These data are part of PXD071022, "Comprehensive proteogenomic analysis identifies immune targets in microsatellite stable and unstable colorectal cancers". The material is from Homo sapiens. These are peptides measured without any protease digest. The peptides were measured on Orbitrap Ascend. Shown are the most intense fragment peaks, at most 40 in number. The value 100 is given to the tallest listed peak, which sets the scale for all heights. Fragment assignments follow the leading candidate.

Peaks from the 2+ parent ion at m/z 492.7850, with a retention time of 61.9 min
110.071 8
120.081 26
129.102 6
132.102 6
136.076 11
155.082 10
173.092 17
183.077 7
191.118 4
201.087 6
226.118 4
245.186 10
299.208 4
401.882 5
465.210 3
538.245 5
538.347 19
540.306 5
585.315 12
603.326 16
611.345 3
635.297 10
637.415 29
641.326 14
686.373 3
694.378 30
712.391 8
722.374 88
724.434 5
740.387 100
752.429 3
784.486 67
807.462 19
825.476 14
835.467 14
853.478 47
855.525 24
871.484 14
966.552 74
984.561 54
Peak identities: {"y1": 132.102, "y2": 245.186, "y4": 538.347, "y5": 637.415, "y6": 784.486, "y7": 855.525, "b2": 201.087, "b5": 603.326, "b6": 740.387, "b2-H2O": 183.077, "b5-H2O": 585.315, "b6-H2O": 722.374, "b7-H2O": 835.467, "a2": 173.092, "a6": 712.391, "precursor": 984.561, "internal-FVRH": 540.306, "immonium H": 110.071, "immonium F": 120.081}
What it could be:
* EAFVRHIL 0.99
Chemical formula: C46H73N13O11
Calculated monoisotopic mass: 983.5553 Da
Mass error: +0.2 ppm
Bond coverage: 7 of 7
From protein: Myosin light polypeptide 6 (MYL6, P60660)
Position in protein: 142-149
Precursor neutral mass: 983.555 Da
Residues the ladder does not order: none